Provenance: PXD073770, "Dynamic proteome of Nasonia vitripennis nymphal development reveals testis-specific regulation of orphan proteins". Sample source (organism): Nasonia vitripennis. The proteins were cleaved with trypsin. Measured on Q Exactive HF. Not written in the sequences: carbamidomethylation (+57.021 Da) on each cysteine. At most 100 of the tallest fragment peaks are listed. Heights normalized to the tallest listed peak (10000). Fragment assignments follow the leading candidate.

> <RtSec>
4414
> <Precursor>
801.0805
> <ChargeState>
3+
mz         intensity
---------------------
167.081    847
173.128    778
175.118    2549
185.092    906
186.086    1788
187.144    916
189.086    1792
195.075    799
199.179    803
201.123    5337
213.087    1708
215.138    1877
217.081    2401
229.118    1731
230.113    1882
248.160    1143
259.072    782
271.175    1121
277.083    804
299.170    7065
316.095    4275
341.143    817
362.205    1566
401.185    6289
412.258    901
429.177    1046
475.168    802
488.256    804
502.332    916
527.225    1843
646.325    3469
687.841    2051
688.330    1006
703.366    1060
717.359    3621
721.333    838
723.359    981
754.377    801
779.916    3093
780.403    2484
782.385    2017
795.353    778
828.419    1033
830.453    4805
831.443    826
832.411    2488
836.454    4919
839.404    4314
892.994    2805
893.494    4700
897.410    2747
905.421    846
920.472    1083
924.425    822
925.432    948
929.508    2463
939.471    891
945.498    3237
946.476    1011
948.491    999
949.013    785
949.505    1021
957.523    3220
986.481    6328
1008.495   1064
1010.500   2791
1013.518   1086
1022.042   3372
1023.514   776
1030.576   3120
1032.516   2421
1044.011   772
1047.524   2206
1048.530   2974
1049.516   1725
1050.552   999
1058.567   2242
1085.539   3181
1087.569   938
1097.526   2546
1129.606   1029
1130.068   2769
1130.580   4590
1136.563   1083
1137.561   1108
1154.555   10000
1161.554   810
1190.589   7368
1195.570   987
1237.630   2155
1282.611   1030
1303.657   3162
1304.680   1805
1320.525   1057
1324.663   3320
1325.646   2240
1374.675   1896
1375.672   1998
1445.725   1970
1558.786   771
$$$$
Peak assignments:
502.332  y4
893.494  y7
1237.630  y10
1374.675  y11
687.841  y11++
1445.725  y12
723.359  y12++
1558.786  y13
779.916  y13++
836.454  y14++
892.994  y15++
957.523  y16++
1022.042  y17++
1130.068  y19++
230.113  b3
948.491  y16-H2O++
949.013  y16-NH3++
1013.518  y17-NH3++
341.143  b4-H2O
1375.672  b13-H2O
688.330  b13-H2O++
1130.580  y19++ isotope
Rank 1: AASEEEILLAHTQDYLDNIKK
Certainty: 99%
Elemental formula: C105H169N27O37 | Calculated mass: 2400.2173 Da | Precursor error: +1.0 ppm | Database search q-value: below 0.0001 | Measured neutral mass: 2400.220 Da | Residues whose order the peaks leave open: T12-D14, Y15-D17, N18-K21